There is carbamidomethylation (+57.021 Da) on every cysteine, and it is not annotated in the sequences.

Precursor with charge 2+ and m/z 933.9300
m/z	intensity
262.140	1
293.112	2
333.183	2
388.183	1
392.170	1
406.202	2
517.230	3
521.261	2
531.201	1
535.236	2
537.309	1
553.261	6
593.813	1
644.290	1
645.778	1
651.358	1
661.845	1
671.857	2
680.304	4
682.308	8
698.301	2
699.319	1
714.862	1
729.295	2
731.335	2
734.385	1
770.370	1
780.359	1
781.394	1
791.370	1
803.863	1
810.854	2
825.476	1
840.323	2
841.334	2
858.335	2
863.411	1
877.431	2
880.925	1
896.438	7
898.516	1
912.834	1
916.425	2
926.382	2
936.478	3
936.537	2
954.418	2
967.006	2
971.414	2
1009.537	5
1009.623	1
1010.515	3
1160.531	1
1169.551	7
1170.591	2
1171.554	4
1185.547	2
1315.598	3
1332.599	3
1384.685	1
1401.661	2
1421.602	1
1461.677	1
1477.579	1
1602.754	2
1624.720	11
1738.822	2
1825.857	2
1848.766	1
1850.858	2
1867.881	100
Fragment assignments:
m/z 262.140: y(2) +DK
m/z 333.183: y(3) +A
m/z 553.261: y(5) +GY
m/z 682.308: y(6) +E
m/z 896.438: y(7) +K[+86.0368]
m/z 1009.537: y(8) +I
m/z 1169.551: y(9) +C
m/z 1332.599: y(10) +Y
m/z 1461.677: y(11) +E
m/z 731.335: y(11)^2
m/z 1624.720: y(12) +Y
m/z 406.202: b(3) +ELY
m/z 535.236: b(4) +E
m/z 698.301: b(5) +Y
m/z 858.335: b(6) +C
m/z 971.414: b(7) +I
m/z 1185.547: b(8) +K[+86.0368]
m/z 1315.598: y(10)-17
m/z 803.863: y(12)-18^2
m/z 388.183: b(3)-18
m/z 517.230: b(4)-18
m/z 680.304: b(5)-18
m/z 840.323: b(6)-18
m/z 841.334: b(6)-18 iso1
Peptide call: ELYEYCIK[+86.0368]EGYADK
Conf.: 0.90
Other possibilities: -
Mods: hydroxyisobutyrylation on K8
Chemical formula: C84H123N17O29S
Theoretical neutral mass: 1865.8393 Da
Precursor error: +3.3 ppm
Explained intensity: 32%
Bonds covered: 10 of 13
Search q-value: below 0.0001
Protein: Protein BUD31 homolog (Bud31, Q6PGH1)
Protein's organism: Mus musculus

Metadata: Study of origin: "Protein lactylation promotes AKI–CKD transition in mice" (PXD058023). Material from Mus musculus was analysed. Experimental condition: material: kidney. enzyme=trypsin. Spectrometer: timsTOF Pro. The peak lists were processed by MaxQuant, which moves fragments of known charge to their 1+ m/z.